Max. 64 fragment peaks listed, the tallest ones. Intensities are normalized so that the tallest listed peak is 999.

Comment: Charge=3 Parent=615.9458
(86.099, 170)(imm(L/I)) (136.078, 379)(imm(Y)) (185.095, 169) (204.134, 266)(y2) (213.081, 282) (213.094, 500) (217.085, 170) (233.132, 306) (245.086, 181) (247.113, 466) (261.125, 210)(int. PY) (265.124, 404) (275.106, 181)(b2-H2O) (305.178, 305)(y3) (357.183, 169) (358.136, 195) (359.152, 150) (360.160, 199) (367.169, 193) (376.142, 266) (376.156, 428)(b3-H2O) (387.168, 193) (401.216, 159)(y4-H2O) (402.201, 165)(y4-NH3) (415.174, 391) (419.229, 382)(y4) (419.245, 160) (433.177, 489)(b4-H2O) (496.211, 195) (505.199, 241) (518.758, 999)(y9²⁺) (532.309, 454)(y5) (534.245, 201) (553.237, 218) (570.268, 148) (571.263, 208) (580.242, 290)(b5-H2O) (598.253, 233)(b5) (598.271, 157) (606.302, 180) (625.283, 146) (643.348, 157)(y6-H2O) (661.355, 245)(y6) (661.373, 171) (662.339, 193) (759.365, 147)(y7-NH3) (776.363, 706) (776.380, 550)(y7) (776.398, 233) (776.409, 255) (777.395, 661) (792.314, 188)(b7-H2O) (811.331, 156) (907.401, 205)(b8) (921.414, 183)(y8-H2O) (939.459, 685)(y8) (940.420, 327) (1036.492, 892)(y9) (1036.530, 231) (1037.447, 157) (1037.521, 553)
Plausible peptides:
  EYTGFPDPYDELNTGK	confident, 99%
Theoretical neutral mass: 1844.8105 Da
Intensity explained: 46%
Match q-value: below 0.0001
Taxon: Homo sapiens
Observed mass: 1844.816 Da

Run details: Material from Homo sapiens was analysed. The digestion used trypsin. Mass spectrometer: TripleTOF 5600.